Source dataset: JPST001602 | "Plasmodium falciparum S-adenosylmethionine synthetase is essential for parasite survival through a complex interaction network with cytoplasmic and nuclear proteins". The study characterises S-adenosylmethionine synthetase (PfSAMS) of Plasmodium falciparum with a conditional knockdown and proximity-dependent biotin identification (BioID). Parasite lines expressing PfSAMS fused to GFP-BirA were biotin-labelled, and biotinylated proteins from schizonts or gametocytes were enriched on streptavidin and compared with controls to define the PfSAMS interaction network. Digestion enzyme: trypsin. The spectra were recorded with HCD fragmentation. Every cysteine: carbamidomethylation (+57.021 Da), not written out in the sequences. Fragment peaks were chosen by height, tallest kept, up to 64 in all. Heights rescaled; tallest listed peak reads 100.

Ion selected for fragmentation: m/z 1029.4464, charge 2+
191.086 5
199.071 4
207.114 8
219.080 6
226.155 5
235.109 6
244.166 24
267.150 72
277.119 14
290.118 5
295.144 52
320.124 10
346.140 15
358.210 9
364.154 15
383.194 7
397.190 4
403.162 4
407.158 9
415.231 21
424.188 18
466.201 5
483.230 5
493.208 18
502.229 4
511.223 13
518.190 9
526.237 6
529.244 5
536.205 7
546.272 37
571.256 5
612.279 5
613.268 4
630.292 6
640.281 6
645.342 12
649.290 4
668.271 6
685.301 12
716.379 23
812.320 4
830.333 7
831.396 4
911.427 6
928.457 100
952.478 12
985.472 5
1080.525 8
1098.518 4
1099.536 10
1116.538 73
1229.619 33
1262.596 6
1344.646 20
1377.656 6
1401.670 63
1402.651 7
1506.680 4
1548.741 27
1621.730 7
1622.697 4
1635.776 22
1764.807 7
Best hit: SMAFDEDYFGLEYDLSR - 0.90
Chemical formula: C92H128N20O32S | Calculated monoisotopic mass: 2056.8724 Da | Precursor mass error: +2.8 ppm | Cleavages seen: 8 of 16 | Residues the ladder does not order: S1-M2, G10-R17
Labelled peaks: 952.48 (y8), 1099.54 (y9), 1262.60 (y10), 1377.66 (y11), 1506.68 (y12), 1621.73 (y13), 219.08 (b2), 290.12 (b3), 358.21 (y3-NH3), 191.09 (a2)